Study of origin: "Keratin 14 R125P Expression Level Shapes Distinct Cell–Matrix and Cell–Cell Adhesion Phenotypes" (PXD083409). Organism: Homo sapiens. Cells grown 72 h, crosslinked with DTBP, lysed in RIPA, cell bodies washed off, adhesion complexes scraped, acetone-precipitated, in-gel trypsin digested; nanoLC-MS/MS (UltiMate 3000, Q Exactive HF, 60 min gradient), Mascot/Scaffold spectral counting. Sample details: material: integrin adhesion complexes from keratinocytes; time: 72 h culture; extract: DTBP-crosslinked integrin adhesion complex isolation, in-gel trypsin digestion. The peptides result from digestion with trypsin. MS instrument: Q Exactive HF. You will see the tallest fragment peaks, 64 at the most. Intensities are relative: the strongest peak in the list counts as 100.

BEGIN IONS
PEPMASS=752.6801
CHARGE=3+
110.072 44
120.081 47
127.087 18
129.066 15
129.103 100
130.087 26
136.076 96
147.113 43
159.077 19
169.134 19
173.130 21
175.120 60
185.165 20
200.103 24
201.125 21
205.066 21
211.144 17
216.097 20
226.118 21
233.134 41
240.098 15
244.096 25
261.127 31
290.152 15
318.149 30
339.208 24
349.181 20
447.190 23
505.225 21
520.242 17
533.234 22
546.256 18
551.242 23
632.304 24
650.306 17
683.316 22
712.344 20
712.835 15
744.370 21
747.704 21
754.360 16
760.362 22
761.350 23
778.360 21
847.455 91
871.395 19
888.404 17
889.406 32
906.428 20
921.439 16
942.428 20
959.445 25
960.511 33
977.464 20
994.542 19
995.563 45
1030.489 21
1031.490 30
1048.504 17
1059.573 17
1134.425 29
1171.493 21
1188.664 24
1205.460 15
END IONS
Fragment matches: nothing assigned
Potential peptides: no confident match
Measured neutral mass: 2255.018 Da